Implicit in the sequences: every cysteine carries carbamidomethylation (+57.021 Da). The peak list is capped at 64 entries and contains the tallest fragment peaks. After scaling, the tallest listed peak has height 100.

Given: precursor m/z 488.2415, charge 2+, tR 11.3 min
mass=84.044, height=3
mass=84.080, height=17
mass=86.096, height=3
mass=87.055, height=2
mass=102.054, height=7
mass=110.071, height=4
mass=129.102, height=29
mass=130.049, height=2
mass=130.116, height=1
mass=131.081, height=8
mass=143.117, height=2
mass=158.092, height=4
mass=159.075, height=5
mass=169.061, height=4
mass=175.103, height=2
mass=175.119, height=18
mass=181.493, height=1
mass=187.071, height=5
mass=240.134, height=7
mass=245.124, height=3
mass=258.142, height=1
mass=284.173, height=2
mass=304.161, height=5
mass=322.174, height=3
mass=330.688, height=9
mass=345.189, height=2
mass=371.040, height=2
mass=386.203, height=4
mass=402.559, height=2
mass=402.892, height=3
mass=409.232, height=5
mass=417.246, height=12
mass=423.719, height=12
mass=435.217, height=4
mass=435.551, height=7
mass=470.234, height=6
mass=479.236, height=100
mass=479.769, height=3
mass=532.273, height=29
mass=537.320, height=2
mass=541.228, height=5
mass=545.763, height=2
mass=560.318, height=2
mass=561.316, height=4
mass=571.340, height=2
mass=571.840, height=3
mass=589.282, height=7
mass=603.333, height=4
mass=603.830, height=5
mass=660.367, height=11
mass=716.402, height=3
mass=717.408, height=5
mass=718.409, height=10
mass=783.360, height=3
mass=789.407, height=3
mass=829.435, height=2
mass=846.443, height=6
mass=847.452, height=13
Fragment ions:
175.119,y1 +R
304.161,y2 +E
417.246,y3 +L
532.273,y4 +D
660.367,y5 +K
330.688,y5²⁺
789.407,y6 +E
423.719,y7²⁺ +G
187.071,b2 +EG
158.092,y1-NH3
322.174,y5-NH3²⁺
386.203,y6-H2O²⁺
169.061,b2-H2O
541.228,b5-H2O
102.054,a1
159.075,a2
479.236,prec-H2O²⁺
240.134,internal EK-H2O
258.142,internal EK
84.044,Imm-E-H2O
84.080,Imm-K-NH3
86.096,Imm-L/I
Likeliest peptide: EGEKDLER, probability 99%
PTMs: none
Chemical formula: C39H66N12O17
Bonds covered: 7 of 7
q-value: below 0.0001
Observed mass: 974.468 Da
Order not fixed by the main ion series: none

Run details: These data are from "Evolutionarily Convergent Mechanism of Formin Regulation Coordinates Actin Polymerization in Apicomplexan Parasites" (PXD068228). Source species: Toxoplasma gondii ME49. Recorded for this sample: strain: ME49; extract: in-gel tryptic digest. Protein cleavage by trypsin. The peptides were measured on Orbitrap Eclipse.